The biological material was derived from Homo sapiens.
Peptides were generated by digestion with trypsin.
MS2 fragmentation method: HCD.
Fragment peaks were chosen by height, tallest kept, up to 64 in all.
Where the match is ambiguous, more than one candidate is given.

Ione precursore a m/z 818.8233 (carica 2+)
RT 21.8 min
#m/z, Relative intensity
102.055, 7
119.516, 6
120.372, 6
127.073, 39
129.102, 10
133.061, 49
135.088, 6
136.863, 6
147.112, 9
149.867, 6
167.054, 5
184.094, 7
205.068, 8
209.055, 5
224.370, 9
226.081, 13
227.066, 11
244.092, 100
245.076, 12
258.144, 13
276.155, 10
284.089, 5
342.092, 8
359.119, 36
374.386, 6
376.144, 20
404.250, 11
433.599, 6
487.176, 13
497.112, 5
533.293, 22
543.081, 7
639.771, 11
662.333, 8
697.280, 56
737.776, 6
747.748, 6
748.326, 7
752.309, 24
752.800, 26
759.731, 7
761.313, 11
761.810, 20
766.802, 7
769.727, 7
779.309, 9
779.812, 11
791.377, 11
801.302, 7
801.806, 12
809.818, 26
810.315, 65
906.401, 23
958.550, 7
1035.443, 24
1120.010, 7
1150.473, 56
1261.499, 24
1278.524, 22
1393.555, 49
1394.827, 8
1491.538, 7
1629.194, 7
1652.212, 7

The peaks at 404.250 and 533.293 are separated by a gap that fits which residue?
Here the gap is 129.043, a match for glutamate (E) with its residue mass of 129.043.

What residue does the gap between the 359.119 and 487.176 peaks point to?
The match is glutamine (Q): gap 128.057, residue mass 128.059.

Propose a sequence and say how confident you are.
DQDQDEDEEEKEK (0.99)

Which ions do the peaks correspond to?
Imm-E 102.055; y1-H2O 129.102; y1 147.112; b2-H2O 226.081; b2-NH3 227.066; b2 244.092; internal DE 245.076; y2-H2O 258.144; y2 276.155; b3-NH3 342.092; b3 359.119; y3 404.250; b4 487.176; y4 533.293; y10^2 639.771; y5 662.333; y11^2 697.280; y12-H2O^2 752.309; y12-NH3^2 752.800; y12^2 761.313; y12^2 iso1 761.810; y6 791.377; prec-H2O^2 809.818; prec-NH3^2 810.315; y7 906.401; y8 1035.443; y9 1150.473; y10-NH3 1261.499; y10 1278.524; y11 1393.555

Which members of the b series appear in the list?
b2, b3 and b4.